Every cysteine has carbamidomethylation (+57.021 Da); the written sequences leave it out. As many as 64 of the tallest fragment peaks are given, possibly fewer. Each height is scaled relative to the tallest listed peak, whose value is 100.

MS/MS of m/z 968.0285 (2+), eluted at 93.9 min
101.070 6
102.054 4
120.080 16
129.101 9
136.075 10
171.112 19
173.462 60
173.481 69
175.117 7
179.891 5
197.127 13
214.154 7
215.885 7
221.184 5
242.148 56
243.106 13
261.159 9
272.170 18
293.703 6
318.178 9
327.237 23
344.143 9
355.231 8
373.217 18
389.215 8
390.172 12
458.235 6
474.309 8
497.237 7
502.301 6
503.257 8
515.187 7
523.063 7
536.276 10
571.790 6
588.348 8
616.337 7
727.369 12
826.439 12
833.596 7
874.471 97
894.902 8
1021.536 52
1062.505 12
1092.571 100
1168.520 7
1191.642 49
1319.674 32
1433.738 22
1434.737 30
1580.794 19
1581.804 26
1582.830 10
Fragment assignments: {"101.070": "Imm-Q", "120.080": "Imm-F", "136.075": "Imm-Y", "171.112": "b2+", "175.117": "y1+", "214.154": "a3+", "242.148": "b3+", "243.106": "int NQ", "261.159": "int IF", "272.170": "y2+", "318.178": "int VAF", "327.237": "a4+", "355.231": "b4+", "373.217": "y3+", "389.215": "int GAIF", "390.172": "int FNQ", "502.301": "b5+", "503.257": "int IFNQ", "536.276": "y4+", "588.348": "a6+", "616.337": "b6+", "727.369": "b7-NH3+", "826.439": "b8-NH3+", "874.471": "y7+", "1021.536": "y8+", "1092.571": "y9+", "1191.642": "y10+", "1433.738": "y12+", "1434.737": "y12+ 13C", "1580.794": "y13+", "1581.804": "y13+ 13C"}
What it could be:
  LGAIFNQVAFPLQYTPR (prob. 0.99)
Mods: none; Formula: C92H139N23O23; Intensity explained: 70%; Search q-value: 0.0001; From protein: Splicing factor 3B subunit 3 (ROHU_026405, A0A498MBG5); Taxon: Labeo rohita; Neutral mass: 1934.042 Da; Residues whose order the peaks leave open: L1-G2, P11-Q13

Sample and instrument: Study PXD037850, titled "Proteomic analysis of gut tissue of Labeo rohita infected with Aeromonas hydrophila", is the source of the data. organism=Labeo rohita. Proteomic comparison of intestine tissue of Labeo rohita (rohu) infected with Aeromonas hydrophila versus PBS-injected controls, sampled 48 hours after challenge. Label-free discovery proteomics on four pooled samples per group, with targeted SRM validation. Conditions of this sample: material: intestine tissue; treatment: vehicle (PBS injection); time: 48 hours post infection. Digestion enzyme: trypsin. Instrument: Orbitrap Fusion, HCD.